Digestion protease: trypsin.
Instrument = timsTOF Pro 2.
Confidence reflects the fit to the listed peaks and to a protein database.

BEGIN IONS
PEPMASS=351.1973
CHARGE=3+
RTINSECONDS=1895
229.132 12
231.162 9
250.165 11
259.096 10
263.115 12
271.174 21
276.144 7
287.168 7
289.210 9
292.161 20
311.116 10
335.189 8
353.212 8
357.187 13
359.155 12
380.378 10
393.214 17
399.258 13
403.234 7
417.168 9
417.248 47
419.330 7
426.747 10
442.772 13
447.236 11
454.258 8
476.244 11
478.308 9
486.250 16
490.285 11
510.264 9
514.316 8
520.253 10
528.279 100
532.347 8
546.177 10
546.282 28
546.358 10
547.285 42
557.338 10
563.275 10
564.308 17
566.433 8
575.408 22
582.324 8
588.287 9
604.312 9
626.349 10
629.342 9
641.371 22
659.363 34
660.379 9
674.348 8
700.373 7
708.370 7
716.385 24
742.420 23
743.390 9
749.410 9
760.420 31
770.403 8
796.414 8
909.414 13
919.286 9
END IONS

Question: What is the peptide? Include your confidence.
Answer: YKTIEELR
Confidence: probable, 95%
Other possibilities: -

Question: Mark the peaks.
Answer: y(3) = 417.248 | y(4) = 546.282 | y(5) = 659.363 | y(6) = 760.420 | b(2) = 292.161 | b(3) = 393.214 | y(2)-NH3 = 271.174 | y(4)-H2O = 528.279 | y(5)-H2O = 641.371 | y(6)-H2O = 742.420 | y(6)-NH3 = 743.390

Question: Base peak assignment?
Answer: m/z 528.279, ion y(4)-H2O, the last 4 residues (EELR), charge 1+ after loss of water.

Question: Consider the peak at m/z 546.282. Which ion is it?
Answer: The peak at m/z 546.282 is y(4): the last 4 residues (EELR), charge 1+.

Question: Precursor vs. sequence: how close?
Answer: The theoretical value, m/z 351.1976, yields a relative error of -0.8 ppm.

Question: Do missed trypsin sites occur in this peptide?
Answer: Missed sites: 1, after K2.